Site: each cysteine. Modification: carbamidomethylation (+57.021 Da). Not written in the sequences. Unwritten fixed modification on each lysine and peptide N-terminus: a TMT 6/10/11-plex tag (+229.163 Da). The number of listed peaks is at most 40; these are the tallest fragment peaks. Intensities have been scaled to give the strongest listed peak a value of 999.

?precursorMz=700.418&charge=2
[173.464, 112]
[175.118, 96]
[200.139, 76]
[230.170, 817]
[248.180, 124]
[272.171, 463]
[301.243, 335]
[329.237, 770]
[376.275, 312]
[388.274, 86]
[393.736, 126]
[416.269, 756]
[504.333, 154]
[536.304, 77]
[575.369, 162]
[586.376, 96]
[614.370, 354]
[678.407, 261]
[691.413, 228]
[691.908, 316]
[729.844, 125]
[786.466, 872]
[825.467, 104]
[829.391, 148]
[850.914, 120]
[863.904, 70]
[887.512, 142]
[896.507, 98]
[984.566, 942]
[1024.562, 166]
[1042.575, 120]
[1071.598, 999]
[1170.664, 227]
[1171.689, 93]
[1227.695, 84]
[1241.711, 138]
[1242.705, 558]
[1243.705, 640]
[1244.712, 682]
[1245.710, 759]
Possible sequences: {"VSPTPNAQK": "secure"}
Monoisotopic mass: 1398.8237 Da
Explained intensity: 62%
Bond coverage: 7 of 8
Labelled peaks: 230.170 whole tag, 301.243 a1, 329.237 b1, 376.275 y1, 388.274 a2, 393.736 y5^2, 416.269 b2, 504.333 y2, 536.304 y8^2, 575.369 y3, 586.376 a4, 614.370 b4, 691.413 parent-H2O^2, 691.908 parent-NH3^2, 786.466 y5, 825.467 b6, 887.512 y6, 896.507 b7, 984.566 y7, 1024.562 b8, 1071.598 y8

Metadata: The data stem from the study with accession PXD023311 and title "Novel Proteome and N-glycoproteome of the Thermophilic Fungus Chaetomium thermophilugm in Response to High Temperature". The sample material stems from Thermochaetoides thermophila. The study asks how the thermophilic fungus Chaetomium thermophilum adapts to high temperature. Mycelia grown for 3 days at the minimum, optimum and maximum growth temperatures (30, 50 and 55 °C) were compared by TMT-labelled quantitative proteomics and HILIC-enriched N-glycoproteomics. Sample conditions: strain: CGMCC 3.17990; material: mycelium; medium: CCM medium; time: 3 days growth; temperature: 30, 50 and 55 °C mixed in one TMT set; fraction: 13. Enzyme: trypsin. The instrument in this experiment was Q Exactive Plus; ions were fragmented by HCD.